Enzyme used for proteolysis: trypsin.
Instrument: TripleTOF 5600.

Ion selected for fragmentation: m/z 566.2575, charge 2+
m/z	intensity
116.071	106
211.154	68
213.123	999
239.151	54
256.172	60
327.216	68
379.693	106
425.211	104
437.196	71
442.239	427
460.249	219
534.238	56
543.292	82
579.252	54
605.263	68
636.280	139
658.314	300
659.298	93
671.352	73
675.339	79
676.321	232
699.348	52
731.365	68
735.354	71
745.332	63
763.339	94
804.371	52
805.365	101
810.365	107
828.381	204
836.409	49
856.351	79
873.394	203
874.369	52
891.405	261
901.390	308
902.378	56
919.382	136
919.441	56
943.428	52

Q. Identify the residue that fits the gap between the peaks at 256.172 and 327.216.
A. The match is alanine (A): gap 71.044, residue mass 71.037.

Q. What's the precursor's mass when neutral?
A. Computed: 1130.500 Da. Method: (m/z − 1.00728) × 2.

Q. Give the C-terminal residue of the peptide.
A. Residue: proline (P).

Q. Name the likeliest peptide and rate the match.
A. RVADTDTC(cam)PP
Posterior probability: 99%

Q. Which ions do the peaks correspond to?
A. y1 +P = 116.071 | y2 +P = 213.123 | b2 +RV = 256.172 | b3 +A = 327.216 | b4 +D = 442.239 | b5 +T = 543.292 | b6 +D = 658.314 | b8 +TC(cam) = 919.382 | b2-NH3 = 239.151 | b4-NH3 = 425.211 | b8-H2O = 901.390 | b8-NH3 = 902.378